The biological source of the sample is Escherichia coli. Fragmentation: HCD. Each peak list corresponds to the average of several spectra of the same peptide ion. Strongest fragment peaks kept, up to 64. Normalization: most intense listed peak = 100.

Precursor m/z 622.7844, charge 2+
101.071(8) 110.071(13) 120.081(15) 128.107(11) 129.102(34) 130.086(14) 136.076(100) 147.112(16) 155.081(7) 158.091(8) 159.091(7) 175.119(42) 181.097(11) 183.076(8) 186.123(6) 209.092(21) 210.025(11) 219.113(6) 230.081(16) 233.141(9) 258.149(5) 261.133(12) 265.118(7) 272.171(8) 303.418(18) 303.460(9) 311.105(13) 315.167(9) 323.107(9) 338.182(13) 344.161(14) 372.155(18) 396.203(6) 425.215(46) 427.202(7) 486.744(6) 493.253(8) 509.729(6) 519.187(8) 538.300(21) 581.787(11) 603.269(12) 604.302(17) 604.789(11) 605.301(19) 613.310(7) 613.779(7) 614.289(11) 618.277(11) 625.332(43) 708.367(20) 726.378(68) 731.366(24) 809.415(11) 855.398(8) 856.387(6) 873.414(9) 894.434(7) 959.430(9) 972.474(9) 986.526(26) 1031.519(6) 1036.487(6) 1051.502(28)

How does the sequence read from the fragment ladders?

Precursor at m/z 622.7844 and 2+, hence neutral mass 1243.554 Da.

y-ion ladder, read starting at the C-terminus, from H2O plus a proton (19.018):
y1 175.119: +156.101 = R
y2 338.182: +163.063 = Y
y3 425.215: +87.033 = S
y4 538.300: +113.085 = L/I
y5 625.332: +87.032 = S
y6 726.378: +101.046 = T
y7 873.414: +147.036 = M(+15.99)
y8 1036.487: +163.073 = Y
From the last y ion up to MH+: 208.07 = an unassigned stretch

b ions read from the N-terminal end; the starting point is a proton (1.007):
b2 209.092: +208.085 = possibly A + H
b3 372.155: +163.063 = Y
b4 519.187: +147.032 = M(+15.99)

Together the steps give <208.085>YM[+15.9949]TSLSYR, with each open stretch written as its mass. L stands for leucine or isoleucine, which have the same mass.

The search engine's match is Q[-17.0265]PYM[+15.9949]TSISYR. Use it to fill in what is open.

Q[-17.0265]P weighs 208.085, for the gap of 208.085.
Whole peptide: calculated 1243.554 Da, measured 1243.554.

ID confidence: high, 99%
Ions assigned: imm Y at 136.076; y_1-17 at 158.091; y_1 at 175.119; a_2 at 181.097; b_2 at 209.092; int(YM[+15.9949]) at 311.105; y_2 at 338.182; a_3 at 344.161; b_3 at 372.155; y_3 at 425.215; b_4 at 519.187; y_4 at 538.300; precursor-18(2+) at 613.779; y_5 at 625.332; y_6-18 at 708.367; y_6 at 726.378; y_7-64 at 809.415; y_7-18 at 855.398; y_7-17 at 856.387; y_7 at 873.414; y_8-64 at 972.474; y_8 at 1036.487